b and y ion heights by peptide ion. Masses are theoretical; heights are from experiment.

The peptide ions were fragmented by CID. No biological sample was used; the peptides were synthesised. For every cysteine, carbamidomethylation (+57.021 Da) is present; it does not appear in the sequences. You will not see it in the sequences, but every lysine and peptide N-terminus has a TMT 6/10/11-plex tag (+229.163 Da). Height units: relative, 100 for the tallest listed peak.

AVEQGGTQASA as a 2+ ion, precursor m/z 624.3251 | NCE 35
- 248.124 <25.0> "y3+"
- 376.183 <25.0> "y4+"
- 400.276 <25.0> "b2+"
- 477.230 <12.5> "y5+"
- 529.318 <50.0> "b3+"
- 591.273 <37.5> "y7+"
- 657.377 <50.0> "b4+"
- 714.398 <25.0> "b5+"
- 719.332 <25.0> "y8+"
- 771.420 <25.0> "b6+"
- 848.374 <12.5> "y9+"
- 872.468 <75.0> "b7+"
- 1000.526 <100.0> "b8+"
- 1071.563 <50.0> "b9+"

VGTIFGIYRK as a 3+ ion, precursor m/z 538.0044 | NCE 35
- 188.642 <9.5> "y1++"
- 329.239 <23.8> "b1+"
- 348.224 <4.8> "y3++"
- 376.276 <76.2> "y1+"
- 386.260 <9.5> "b2+"
- 433.276 <14.3> "y5++"
- 487.308 <28.6> "b3+"
- 506.811 <9.5> "y6++"
- 563.353 <9.5> "y7++"
- 600.392 <71.4> "b4+"
- 613.877 <9.5> "y8++"
- 618.869 <28.6> "b9++"
- 642.387 <100.0> "y9++"
- 695.440 <4.8> "y3+"
- 747.460 <23.8> "b5+"
- 804.482 <95.2> "b6+"
- 865.546 <9.5> "y5+"
- 917.566 <33.3> "b7+"
- 1012.614 <9.5> "y6+"
- 1080.629 <4.8> "b8+"

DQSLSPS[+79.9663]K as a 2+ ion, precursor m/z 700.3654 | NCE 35
- 345.197 <31.6> "b1+"
- 376.276 <76.3> "y1+"
- 420.725 <2.6> "y5++"
- 464.241 <5.3> "y6++"
- 473.256 <44.8> "b2+"
- 528.270 <31.6> "y7++"
- 543.274 <57.9> "y2+"
- 560.288 <26.3> "b3+"
- 640.327 <47.4> "y3+"
- 673.372 <73.7> "b4+"
- 727.359 <10.5> "y4+"
- 760.404 <100.0> "b5+"
- 840.443 <10.5> "y5+"
- 857.457 <15.8> "b6+"
- 927.475 <26.3> "y6+"
- 1024.455 <10.5> "b7+"
- 1055.534 <2.6> "y7+"

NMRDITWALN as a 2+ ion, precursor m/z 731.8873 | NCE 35
- 246.145 <2.0> "y2+"
- 344.213 <3.0> "b1+"
- 430.237 <2.0> "b5++"
- 475.254 <2.0> "b2+"
- 480.760 <4.0> "b6++"
- 503.261 <3.0> "y4+"
- 573.800 <19.0> "b7++"
- 604.309 <2.0> "y5+"
- 609.319 <87.0> "b8++"
- 631.355 <3.0> "b3+"
- 665.861 <100.0> "b9++"
- 717.393 <7.0> "y6+"
- 746.382 <19.0> "b4+"
- 859.466 <4.0> "b5+"
- 960.513 <5.0> "b6+"
- 988.521 <1.0> "y8+"
- 1119.562 <2.0> "y9+"
- 1146.593 <4.0> "b7+"
- 1217.630 <10.0> "b8+"
- 1330.714 <2.0> "b9+"

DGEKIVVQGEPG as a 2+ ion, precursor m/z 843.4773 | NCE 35
- 345.197 <2.0> "b1+"
- 487.215 <1.0> "y5+"
- 531.261 <1.0> "b3+"
- 550.839 <7.0> "b6++"
- 586.283 <1.0> "y6+"
- 600.374 <7.0> "b7++"
- 664.403 <16.0> "b8++"
- 692.914 <10.0> "b9++"
- 757.435 <100.0> "b10++"
- 805.961 <3.0> "b11++"
- 1001.603 <2.0> "b5+"
- 1100.672 <5.0> "b6+"
- 1199.740 <5.0> "b7+"
- 1341.758 <2.0> "y11+"
- 1513.863 <3.0> "b10+"

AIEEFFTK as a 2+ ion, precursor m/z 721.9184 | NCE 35
- 301.207 <60.0> "b1+"
- 376.276 <51.0> "y1+"
- 386.234 <20.0> "y4++"
- 414.291 <53.0> "b2+"
- 450.755 <13.0> "y5++"
- 477.323 <57.0> "y2+"
- 515.276 <12.0> "y6++"
- 543.334 <84.0> "b3+"
- 571.818 <1.0> "y7++"
- 624.392 <66.0> "y3+"
- 672.377 <100.0> "b4+"
- 771.460 <92.0> "y4+"
- 819.445 <57.0> "b5+"
- 900.503 <88.0> "y5+"
- 966.513 <48.0> "b6+"
- 1029.545 <94.0> "y6+"
- 1067.561 <30.0> "b7+"
- 1142.630 <80.0> "y7+"

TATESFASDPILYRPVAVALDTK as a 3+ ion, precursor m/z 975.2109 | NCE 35
- 331.218 <1.0> "b1+"
- 376.276 <2.0> "y1+"
- 402.255 <1.0> "b2+"
- 477.323 <17.0> "y2+"
- 503.303 <2.0> "b3+"
- 592.350 <1.0> "y3+"
- 632.345 <5.0> "b4+"
- 705.434 <1.0> "y4+"
- 719.377 <3.0> "b5+"
- 776.472 <2.0> "y5+"
- 787.977 <1.0> "y12++"
- 866.446 <3.0> "b6+"
- 875.540 <2.0> "y6+"
- 891.467 <2.0> "b14++"
- 893.045 <100.0> "y14++"
- 937.483 <4.0> "b7+"
- 946.577 <1.0> "y7+"
- 1024.515 <3.0> "b8+"
- 1029.594 <1.0> "y17++"
- 1074.581 <2.0> "b18++"
- 1103.128 <3.0> "y18++"
- 1110.099 <2.0> "b19++"
- 1139.542 <63.0> "b9+"
- 1142.698 <10.0> "y9+"
- 1146.644 <7.0> "y19++"
- 1166.641 <2.0> "b20++"
- 1211.165 <2.0> "y20++"
- 1224.155 <29.0> "b21++"
- 1261.689 <5.0> "y21++"
- 1274.678 <2.0> "b22++"
- 1297.207 <5.0> "y22++"
- 1298.799 <2.0> "y10+"
- 1349.679 <1.0> "b11+"
- 1785.084 <1.0> "y14+"

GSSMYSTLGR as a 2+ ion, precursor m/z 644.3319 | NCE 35
- 232.140 <3.8> "y2+"
- 267.156 <2.6> "y5++"
- 287.192 <12.8> "b1+"
- 345.224 <9.0> "y3+"
- 374.224 <14.1> "b2+"
- 414.208 <1.3> "y7++"
- 446.272 <11.5> "y4+"
- 461.256 <25.6> "b3+"
- 501.240 <1.3> "y9++"
- 533.304 <21.8> "y5+"
- 592.296 <100.0> "b4+"
- 696.367 <28.2> "y6+"
- 755.360 <76.9> "b5+"
- 827.408 <24.4> "y7+"
- 842.392 <55.1> "b6+"
- 914.440 <38.5> "y8+"
- 943.439 <79.5> "b7+"
- 1001.472 <29.5> "y9+"
- 1056.523 <47.4> "b8+"
- 1113.545 <56.4> "b9+"